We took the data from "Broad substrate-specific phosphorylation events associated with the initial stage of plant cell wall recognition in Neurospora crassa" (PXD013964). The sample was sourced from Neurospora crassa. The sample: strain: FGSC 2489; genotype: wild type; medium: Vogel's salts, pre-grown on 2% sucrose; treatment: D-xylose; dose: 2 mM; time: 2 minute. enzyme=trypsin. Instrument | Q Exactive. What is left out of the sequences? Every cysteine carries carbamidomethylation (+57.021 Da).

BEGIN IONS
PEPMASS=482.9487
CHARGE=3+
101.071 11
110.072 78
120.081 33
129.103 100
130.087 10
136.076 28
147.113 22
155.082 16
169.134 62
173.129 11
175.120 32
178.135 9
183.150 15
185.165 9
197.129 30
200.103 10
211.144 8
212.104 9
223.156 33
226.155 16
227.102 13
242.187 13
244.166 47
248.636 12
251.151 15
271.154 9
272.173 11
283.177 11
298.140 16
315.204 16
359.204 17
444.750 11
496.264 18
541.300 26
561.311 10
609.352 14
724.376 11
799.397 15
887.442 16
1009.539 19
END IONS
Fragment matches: 147.113 y1 | 244.166 y2 | 315.204 y3 | 541.300 y5 | 271.154 y5++ | 799.397 y8 | 1009.539 y10 | 197.129 b2 | 129.103 y1-H2O | 130.087 y1-NH3 | 226.155 y2-H2O | 496.264 y10-H2O++ | 211.144 b4-NH3++ | 169.134 a2 | 298.140 internal-PEA
Candidate: PVLKPLSGNPEAPK (prob. 99%)
Chemical formula: C66H111N17O19
Bond coverage: 7 of 13
Protein: Ribosome biogenesis protein NOP53 (NCU05233, Q7S8H5)
Stretches of unproven order: P1-V2, L3-K4, P5-L6, S7-N9, P10-E11